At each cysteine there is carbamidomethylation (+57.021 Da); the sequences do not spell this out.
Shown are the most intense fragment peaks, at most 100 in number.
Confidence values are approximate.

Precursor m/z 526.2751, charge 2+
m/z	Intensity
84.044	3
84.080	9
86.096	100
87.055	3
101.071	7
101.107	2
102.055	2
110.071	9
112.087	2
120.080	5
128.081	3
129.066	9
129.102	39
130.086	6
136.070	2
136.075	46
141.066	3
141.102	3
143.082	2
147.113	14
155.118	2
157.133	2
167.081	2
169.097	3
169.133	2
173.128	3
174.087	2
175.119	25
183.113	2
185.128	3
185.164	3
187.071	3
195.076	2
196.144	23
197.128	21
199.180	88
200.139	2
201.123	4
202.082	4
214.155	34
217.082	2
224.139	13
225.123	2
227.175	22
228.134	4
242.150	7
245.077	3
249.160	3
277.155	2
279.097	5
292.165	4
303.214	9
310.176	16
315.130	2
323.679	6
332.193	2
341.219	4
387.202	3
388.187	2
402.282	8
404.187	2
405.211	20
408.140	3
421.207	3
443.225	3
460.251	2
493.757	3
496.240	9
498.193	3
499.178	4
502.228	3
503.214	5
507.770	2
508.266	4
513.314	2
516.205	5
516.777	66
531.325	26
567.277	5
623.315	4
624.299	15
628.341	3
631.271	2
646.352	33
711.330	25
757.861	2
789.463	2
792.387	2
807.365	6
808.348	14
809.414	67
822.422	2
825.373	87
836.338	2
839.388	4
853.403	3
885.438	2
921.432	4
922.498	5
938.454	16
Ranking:
- IINSGAGEYK [0.99]
PTMs: none
Molecular formula: C46H74N12O16
Calculated monoisotopic mass: 1050.5346 Da
Mass error: +1.0 ppm
Matched intensity: 53%
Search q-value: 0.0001
Measured neutral mass: 1050.536 Da
Peak identities: 147.113 y1, 310.176 y2, 496.240 y4, 567.277 y5, 624.299 y6, 711.330 y7, 825.373 y8, 938.454 y9, 227.175 b2, 341.219 b3, 129.102 y1-H2O, 130.086 y1-NH3, 292.165 y2-H2O, 421.207 y3-H2O, 807.365 y8-H2O, 808.348 y8-NH3, 404.187 y8-H2O^2+, 921.432 y9-NH3, 199.180 a2, 101.071 internal-GA-CO, 129.066 internal-GA, 174.087 internal-NS-CO, 187.071 internal-GE, 200.139 internal-IN-CO, 202.082 internal-NS, 228.134 internal-IN, 315.130 internal-GAGE, 84.044 imm. E-H2O, 84.080 imm. K-NH3, 86.096 imm. L/I, 87.055 imm. N, 101.107 imm. K, 102.055 imm. E, 136.075 imm. Y
Probably co-isolated: QIYDEVKR (2+), giving 175.119 y1, 242.150 b2, 303.214 y2, 402.282 y3, 405.211 b3, 531.325 y4, 646.352 y5, 809.414 y6, 922.498 y7

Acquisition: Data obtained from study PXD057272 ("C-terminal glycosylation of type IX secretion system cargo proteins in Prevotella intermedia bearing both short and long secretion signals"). Organism(s): Prevotella intermedia ATCC 25611 = DSM 20706. Recorded for this sample: strain: ATCC 25611; medium: brain-heart infusion and tryptic soy broth with hemin, vitamin K and cysteine; time: 24 h growth. The proteins were cleaved with trypsin. Instrument used: Orbitrap Fusion Lumos.